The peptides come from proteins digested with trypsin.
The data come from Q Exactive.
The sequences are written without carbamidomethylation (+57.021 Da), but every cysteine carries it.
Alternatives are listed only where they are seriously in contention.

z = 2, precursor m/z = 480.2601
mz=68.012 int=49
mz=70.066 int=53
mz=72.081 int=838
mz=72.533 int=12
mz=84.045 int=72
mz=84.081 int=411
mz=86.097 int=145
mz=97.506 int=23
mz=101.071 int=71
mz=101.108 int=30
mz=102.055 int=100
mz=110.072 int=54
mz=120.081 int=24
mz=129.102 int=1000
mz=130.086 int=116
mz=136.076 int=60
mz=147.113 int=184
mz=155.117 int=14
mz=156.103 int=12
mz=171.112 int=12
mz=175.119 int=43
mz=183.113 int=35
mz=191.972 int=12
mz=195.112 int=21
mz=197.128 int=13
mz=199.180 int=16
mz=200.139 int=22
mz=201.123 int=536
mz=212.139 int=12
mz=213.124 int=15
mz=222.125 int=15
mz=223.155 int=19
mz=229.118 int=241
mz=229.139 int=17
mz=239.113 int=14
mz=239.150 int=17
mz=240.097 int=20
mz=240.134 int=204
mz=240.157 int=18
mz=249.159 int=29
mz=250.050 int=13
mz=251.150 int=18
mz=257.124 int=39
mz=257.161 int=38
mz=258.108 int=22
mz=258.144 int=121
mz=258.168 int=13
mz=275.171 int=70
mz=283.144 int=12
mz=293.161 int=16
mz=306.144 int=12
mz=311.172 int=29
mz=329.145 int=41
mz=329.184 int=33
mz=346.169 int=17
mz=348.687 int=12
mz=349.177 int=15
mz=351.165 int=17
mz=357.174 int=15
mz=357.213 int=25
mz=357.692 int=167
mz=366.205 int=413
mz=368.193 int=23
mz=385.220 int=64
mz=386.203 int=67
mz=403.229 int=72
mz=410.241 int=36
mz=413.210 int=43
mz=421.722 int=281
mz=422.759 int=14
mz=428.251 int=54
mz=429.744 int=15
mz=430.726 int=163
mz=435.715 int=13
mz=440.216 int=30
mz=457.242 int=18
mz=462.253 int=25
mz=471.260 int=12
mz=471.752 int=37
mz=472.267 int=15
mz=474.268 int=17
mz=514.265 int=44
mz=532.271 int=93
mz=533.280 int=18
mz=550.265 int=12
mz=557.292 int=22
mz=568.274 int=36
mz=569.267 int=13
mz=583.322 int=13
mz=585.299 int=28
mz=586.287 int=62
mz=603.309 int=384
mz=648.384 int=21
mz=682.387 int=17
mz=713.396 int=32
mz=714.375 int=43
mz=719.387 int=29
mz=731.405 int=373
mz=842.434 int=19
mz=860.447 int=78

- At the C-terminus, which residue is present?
  That is lysine (K).

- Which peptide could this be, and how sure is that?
  VEKAEQQK
Conf.: 0.99

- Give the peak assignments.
  y_1	147.113
y_2	275.171
y_3	403.229
y_4	532.271
y_5	603.309
y_6	731.405
y_6++	366.205
y_7	860.447
y_7++	430.726
b_2	229.118
b_3	357.213
b_4	428.251
b_5	557.292
y_1-H2O	129.102
y_1-NH3	130.086
y_2-H2O	257.161
y_2-NH3	258.144
y_3-H2O	385.220
y_3-NH3	386.203
y_4-H2O	514.265
y_5-H2O	585.299
y_5-NH3	586.287
y_6-H2O	713.396
y_6-NH3	714.375
y_6-NH3++	357.692
y_7-H2O	842.434
y_7-H2O++	421.722
b_4-H2O	410.241
a_2	201.123
parent-H2O++	471.260
parent-NH3++	471.752
int(KA)	200.139
int(EQ-H2O)	240.097
int(QQ)	257.124
int(EQ)	258.108
int(EKA-H2O)	311.172
int(AEQ)	329.145
int(EKA)	329.184
int(KAEQ)	457.242
imm. V	72.081
imm. E-H2O	84.045
imm. K-NH3	84.081
imm. Q	101.071
imm. K	101.108
imm. E	102.055